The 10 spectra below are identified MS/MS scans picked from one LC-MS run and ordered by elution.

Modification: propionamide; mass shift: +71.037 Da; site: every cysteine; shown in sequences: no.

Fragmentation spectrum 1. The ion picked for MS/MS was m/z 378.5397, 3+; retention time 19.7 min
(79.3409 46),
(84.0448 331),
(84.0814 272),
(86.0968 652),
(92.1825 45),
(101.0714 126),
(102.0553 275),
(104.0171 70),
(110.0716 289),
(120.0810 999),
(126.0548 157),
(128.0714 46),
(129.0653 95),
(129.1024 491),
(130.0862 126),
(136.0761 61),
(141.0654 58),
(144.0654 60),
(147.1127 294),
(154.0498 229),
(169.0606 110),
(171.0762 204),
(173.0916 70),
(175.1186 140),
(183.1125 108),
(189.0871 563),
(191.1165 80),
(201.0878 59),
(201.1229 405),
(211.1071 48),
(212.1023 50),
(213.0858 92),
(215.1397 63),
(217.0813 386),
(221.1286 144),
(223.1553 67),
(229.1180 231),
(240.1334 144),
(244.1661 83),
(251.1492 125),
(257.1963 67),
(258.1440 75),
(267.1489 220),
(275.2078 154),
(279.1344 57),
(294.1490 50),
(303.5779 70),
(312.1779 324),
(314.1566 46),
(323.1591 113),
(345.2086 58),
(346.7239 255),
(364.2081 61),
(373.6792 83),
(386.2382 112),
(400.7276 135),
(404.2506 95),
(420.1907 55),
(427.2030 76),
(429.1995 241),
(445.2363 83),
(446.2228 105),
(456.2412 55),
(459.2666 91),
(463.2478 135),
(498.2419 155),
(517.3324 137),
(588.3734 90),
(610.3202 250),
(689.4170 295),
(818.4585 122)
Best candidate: SEVETAIEKK
How sure: near certain, 99%
Backbone bonds with an ion: 8 of 9
Fragment matches:
84.0448 imm. E-H2O
84.0814 imm. K-NH3
86.0968 imm. L/I
102.0553 imm. E
129.1024 y1-H2O+
130.0862 y1-NH3+
147.1127 y1+
189.0871 a2+
217.0813 b2+
257.1963 y2-H2O+
275.2078 y2+
345.2086 y6++
386.2382 y3-H2O+
400.7276 y7-H2O++
404.2506 y3+
459.2666 y8++
517.3324 y4+
588.3734 y5+
689.4170 y6+
818.4585 y7+

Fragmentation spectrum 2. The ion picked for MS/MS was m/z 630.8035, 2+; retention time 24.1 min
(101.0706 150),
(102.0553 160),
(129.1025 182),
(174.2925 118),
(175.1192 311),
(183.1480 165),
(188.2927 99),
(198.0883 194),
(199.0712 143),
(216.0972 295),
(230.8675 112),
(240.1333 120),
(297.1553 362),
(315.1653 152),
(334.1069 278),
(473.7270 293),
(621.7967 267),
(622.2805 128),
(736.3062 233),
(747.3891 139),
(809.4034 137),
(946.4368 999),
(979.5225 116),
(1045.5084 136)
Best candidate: QSVPINESCGR
How sure: very likely, 90%
Backbone bonds with an ion: 4 of 10
Fragment matches:
101.0706 a1+
102.0553 imm. E
175.1192 y1+
198.0883 b2-H2O+
199.0712 b2-NH3+
216.0972 b2+
297.1553 b3-H2O+
315.1653 b3+
473.7270 y8++
621.7967 parent-H2O++
622.2805 parent-NH3++
736.3062 y6+
946.4368 y8+
1045.5084 y9+

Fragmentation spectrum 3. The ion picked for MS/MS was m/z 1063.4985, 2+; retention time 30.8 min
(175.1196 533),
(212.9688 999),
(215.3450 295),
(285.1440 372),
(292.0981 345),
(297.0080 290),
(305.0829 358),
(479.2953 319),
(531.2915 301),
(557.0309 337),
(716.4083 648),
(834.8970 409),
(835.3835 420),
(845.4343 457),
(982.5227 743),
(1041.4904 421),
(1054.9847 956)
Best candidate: TAGIDEQENWHEGKENIR
How sure: very likely, 90%
Backbone bonds with an ion: 5 of 17
Fragment matches:
175.1196 y1+
531.2915 y4+
716.4083 y6+
834.8970 y13++
982.5227 y8+
1054.9847 parent-NH3++

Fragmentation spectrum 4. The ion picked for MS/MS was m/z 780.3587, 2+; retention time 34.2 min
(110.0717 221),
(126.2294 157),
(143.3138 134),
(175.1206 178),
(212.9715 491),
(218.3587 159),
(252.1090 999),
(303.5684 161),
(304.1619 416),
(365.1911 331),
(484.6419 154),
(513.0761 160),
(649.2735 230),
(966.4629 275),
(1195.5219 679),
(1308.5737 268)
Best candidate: GGHINDAFVTEDER
How sure: very likely, 90%
Backbone bonds with an ion: 6 of 13
Fragment matches:
110.0717 imm. H
175.1206 y1+
252.1090 b3+
304.1619 y2+
365.1911 b4+
649.2735 y5+
966.4629 y8+
1195.5219 y10+

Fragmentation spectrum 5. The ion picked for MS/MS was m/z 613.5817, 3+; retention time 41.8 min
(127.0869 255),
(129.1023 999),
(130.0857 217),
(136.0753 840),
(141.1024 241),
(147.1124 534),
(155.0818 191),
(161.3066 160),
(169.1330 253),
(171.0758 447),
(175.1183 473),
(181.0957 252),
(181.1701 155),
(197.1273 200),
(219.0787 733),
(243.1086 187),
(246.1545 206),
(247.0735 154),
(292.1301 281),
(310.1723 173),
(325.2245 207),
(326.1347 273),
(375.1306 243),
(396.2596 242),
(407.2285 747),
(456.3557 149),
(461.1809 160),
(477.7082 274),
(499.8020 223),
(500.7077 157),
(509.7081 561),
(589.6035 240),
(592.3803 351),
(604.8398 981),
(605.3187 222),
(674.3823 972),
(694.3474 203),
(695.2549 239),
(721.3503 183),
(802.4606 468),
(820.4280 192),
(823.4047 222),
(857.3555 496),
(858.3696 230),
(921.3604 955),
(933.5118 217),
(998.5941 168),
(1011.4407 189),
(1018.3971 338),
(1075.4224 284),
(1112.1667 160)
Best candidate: DMQFGGQGPPEEM(+15.99)EDR
How sure: very likely, 90%
Backbone bonds with an ion: 7 of 15
Fragment matches:
175.1183 y1+
219.0787 a2+
243.1086 int. GGQ
247.0735 b2+
375.1306 b3+
461.1809 y7++
477.7082 y8-CH4SO++
500.7077 y8-H2O++
509.7081 y8++
695.2549 y5+
857.3555 y7-CH4SO+
921.3604 y7+
1018.3971 y8+
1075.4224 y9+

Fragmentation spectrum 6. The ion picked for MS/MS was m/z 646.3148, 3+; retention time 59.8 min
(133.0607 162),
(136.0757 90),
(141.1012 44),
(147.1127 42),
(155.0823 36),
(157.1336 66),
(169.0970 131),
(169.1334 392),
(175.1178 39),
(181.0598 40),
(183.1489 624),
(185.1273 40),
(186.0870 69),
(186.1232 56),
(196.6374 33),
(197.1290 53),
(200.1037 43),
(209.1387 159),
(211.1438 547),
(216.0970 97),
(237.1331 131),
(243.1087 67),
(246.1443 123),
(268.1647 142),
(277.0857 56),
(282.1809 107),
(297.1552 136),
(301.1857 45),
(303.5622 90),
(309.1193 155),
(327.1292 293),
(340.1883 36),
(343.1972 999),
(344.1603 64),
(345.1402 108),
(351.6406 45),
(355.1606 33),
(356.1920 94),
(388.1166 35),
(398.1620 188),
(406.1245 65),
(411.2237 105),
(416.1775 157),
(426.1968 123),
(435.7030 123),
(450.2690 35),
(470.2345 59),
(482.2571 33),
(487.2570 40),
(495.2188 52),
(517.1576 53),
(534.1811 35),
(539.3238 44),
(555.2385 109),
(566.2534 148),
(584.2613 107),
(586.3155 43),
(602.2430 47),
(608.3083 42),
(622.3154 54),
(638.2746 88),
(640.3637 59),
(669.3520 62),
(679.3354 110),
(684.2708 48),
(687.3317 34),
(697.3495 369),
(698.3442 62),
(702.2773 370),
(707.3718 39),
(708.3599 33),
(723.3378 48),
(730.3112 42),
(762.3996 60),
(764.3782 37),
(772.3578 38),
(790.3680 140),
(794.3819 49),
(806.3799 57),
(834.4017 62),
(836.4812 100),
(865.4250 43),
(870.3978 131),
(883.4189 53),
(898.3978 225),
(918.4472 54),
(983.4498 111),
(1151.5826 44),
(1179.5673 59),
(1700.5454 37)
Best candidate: ESQAPALPAQEEM(+15.99)PVPLGG
How sure: near certain, 99%
Backbone bonds with an ion: 8 of 18
Fragment matches:
133.0607 y2+
246.1443 y3+
268.1647 int. PLG
282.1809 int. PAL
297.1552 int. QAP
327.1292 b3-H2O+
343.1972 y4+
345.1402 b3+
388.1166 int. EEM(+15.99)-H2O
398.1620 b4-H2O+
406.1245 int. EEM(+15.99)
416.1775 b4+
426.1968 int. PAQE
450.2690 int. PALPA
495.2188 b5-H2O+
539.3238 y6+
555.2385 int. PAQEE
566.2534 b6-H2O+
584.2613 b6+
669.3520 a7+
679.3354 b7-H2O+
697.3495 b7+
702.2773 int. PAQEEM(+15.99)

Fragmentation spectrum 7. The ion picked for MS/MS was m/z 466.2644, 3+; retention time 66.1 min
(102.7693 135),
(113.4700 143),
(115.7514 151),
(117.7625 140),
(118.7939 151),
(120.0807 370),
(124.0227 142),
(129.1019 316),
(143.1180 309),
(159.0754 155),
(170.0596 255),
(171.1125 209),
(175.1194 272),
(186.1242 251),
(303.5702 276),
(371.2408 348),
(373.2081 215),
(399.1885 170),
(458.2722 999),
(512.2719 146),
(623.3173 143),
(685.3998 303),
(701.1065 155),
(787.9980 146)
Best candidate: SPVDLVTGGISPVR
How sure: very likely, 90%
Backbone bonds with an ion: 6 of 13
Fragment matches:
143.1180 int. GI-CO
159.0754 int. TG
171.1125 int. GI
175.1194 y1+
186.1242 y3++
371.2408 y3+
399.1885 b4+
458.2722 y4+
512.2719 b5+
685.3998 y7+

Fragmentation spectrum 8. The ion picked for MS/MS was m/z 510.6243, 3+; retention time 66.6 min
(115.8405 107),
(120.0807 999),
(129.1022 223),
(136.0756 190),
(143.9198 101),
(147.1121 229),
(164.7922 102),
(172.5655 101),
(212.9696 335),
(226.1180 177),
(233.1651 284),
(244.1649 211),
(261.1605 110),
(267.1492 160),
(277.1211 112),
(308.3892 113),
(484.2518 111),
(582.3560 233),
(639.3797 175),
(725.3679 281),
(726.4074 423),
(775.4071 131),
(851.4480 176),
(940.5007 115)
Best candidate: LFEVTTLSGPQLPK
How sure: very likely, 90%
Backbone bonds with an ion: 6 of 13
Fragment matches:
120.0807 imm. F
129.1022 y1-H2O+
147.1121 y1+
226.1180 int. PQ
233.1651 a2+
244.1649 y2+
261.1605 b2+
582.3560 y5+
639.3797 y6+
726.4074 y7+

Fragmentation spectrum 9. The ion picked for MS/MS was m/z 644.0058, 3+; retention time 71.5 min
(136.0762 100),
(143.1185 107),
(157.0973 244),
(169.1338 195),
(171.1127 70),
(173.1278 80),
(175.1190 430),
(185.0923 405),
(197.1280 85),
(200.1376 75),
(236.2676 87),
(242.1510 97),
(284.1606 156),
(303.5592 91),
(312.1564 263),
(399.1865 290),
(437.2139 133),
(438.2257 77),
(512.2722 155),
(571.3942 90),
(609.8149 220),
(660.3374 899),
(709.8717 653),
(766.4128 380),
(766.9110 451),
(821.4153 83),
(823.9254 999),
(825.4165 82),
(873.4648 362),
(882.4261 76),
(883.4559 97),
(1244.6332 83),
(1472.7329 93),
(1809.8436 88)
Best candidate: SPVDLVTGGISPVRDFDR
How sure: very likely, 90%
Backbone bonds with an ion: 8 of 17
Fragment matches:
143.1185 int. GI-CO
157.0973 a2+
169.1338 int. PV-CO
171.1127 int. GI
175.1190 y1+
185.0923 b2+
197.1280 int. PV
284.1606 b3+
312.1564 int. PVD
399.1865 b4+
437.2139 y3+
512.2722 b5+
609.8149 y11++
660.3374 y12++
709.8717 y13++
766.4128 y14++
766.9110 y14++ 13C
823.9254 y15++
873.4648 y16++

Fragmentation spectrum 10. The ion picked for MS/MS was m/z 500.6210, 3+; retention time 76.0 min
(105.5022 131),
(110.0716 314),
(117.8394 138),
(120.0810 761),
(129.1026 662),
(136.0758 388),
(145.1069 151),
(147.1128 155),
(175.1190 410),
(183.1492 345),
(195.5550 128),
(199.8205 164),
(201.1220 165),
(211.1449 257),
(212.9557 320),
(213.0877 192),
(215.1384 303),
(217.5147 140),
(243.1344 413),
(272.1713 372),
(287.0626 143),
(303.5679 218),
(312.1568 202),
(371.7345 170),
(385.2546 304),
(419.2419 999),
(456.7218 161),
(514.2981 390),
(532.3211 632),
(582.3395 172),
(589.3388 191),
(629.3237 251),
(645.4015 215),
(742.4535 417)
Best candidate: IEISVSEPIIPFR
How sure: near certain, 99%
Backbone bonds with an ion: 6 of 12
Fragment matches:
120.0810 imm. F
175.1190 y1+
183.1492 int. PI-CO
201.1220 int. IS
211.1449 int. PI
215.1384 a2+
243.1344 b2+
371.7345 y6++
419.2419 y3+
532.3211 y4+
645.4015 y5+
742.4535 y6+
Further peaks fit a co-eluting peptide: FKLEAPDADELPR, charge 3, m/z 500.93; its peaks: y2+ 272.1713, y3+ 385.2546, y4+ 514.2981, b5+ 589.3388, y5+ 629.3237

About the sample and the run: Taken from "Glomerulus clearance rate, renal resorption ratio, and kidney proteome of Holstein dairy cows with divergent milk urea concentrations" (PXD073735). The material is from Bos taurus. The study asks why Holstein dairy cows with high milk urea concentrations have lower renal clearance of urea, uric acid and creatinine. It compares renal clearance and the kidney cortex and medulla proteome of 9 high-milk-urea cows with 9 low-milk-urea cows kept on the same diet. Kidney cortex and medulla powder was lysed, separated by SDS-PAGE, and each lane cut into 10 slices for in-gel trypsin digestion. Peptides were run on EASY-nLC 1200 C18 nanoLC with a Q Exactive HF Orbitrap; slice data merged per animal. Sample details: strain: German Holstein; material: kidney cortex and medulla; medium: total mixed ration, 15% crude protein. Digestion of the proteins employed trypsin. These spectra were measured on Q Exactive HF.